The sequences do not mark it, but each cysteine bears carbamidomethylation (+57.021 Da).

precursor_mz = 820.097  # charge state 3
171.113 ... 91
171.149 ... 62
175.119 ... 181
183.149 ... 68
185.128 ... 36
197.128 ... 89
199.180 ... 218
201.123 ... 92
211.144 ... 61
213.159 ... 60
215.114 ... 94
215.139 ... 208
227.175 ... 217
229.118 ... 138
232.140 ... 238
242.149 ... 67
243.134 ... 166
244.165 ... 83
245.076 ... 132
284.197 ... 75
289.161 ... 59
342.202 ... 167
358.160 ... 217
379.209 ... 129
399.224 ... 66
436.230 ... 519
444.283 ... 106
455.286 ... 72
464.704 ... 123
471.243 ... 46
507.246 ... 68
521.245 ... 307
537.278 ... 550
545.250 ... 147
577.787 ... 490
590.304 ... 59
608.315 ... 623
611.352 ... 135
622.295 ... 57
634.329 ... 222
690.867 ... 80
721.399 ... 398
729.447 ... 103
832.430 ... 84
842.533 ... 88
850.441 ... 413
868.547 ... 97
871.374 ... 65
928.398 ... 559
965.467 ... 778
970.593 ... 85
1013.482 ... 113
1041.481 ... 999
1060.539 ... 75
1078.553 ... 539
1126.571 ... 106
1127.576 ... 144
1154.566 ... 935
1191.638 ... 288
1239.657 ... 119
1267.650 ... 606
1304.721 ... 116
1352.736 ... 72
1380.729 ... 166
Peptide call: RLCDYYGLLLILDEIATGFGR
Match confidence: almost certain, 99%
Matched intensity: 90%
Backbone bonds with an ion: 16 of 20
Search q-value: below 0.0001
Measured neutral mass: 2457.269 Da
Annotation: 171.11 internal GL; 175.12 y1; 185.13 internal IA; 199.18 internal LL-CO; 201.12 internal LD-CO; 215.11 y2-NH3; 215.14 internal EI-CO; 227.18 internal LL; 229.12 internal LD; 232.14 y2; 243.13 internal EI; 245.08 internal DE; 284.20 internal GLL; 342.20 internal ILD; 358.16 internal LDE; 379.21 y3; 436.23 y4; 455.29 internal LILD; 464.70 b7²⁺; 471.24 internal ILDE; 521.25 b8²⁺; 537.28 y5; 545.25 b4; 577.79 b9²⁺; 590.30 y6-H2O; 608.32 y6; 634.33 b10²⁺; 690.87 b11²⁺; 721.40 y7; 832.43 y8-H2O; 850.44 y8; 871.37 b6; 928.40 b7; 965.47 y9; 1013.48 a8; 1041.48 b8; 1060.54 y10-H2O; 1078.55 y10; 1126.57 a9; 1127.58 a9 13C; 1154.57 b9; 1191.64 y11; 1239.66 a10; 1267.65 b10; 1304.72 y12; 1352.74 a11; 1380.73 b11

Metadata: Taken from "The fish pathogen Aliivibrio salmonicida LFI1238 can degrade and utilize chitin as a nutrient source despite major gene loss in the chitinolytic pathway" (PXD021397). Taxonomy: Aliivibrio salmonicida LFI1238. Conditions of this sample: strain: LFI1238; medium: minimal medium with 1% beta-chitin as sole carbon source; time: mid-exponential phase. Digestion enzyme: trypsin. Data were collected with HCD fragmentation on Q Exactive.